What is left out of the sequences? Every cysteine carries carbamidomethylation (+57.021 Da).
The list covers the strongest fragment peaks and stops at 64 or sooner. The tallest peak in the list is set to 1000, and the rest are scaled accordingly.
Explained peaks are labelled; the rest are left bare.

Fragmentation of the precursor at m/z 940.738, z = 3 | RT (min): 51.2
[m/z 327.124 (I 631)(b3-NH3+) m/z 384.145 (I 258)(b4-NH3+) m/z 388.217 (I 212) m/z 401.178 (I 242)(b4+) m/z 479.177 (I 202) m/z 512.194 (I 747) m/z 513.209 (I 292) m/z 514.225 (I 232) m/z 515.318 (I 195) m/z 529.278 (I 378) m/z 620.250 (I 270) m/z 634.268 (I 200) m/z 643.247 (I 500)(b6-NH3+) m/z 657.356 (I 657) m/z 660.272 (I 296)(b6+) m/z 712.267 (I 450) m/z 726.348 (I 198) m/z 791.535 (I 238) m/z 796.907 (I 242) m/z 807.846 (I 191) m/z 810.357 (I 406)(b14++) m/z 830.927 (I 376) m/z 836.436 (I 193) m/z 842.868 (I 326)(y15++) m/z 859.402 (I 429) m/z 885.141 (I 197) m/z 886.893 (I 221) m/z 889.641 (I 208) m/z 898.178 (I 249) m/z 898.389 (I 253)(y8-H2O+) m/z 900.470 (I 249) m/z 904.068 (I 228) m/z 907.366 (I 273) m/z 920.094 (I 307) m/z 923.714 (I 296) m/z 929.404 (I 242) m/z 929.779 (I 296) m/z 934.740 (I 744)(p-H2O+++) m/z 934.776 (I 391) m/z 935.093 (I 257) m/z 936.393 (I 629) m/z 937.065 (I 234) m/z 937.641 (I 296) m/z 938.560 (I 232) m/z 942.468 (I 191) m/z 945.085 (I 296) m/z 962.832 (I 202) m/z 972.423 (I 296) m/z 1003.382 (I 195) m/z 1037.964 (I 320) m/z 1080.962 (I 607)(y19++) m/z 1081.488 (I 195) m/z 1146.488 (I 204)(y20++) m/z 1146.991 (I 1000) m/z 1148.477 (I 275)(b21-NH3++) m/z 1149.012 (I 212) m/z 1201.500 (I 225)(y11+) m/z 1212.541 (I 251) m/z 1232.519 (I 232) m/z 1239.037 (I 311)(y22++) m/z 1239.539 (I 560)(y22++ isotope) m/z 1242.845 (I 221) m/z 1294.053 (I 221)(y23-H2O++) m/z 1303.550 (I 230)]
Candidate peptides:
  QSQGQMSFLEAQHFPTSSSSFSMDR, 0.90
Modifications: none
Formula: C119H178N34O42S2
Calculated monoisotopic mass: 2819.2279 Da
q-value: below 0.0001
Neutral mass: 2819.192 Da
Residues the ladder does not order: Q1-Q3, S7-E10, A11-F14, P15-R25

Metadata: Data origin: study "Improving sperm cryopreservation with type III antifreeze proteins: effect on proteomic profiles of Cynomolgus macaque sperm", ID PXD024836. Enzyme: trypsin. The instrument in this experiment was timsTOF Pro.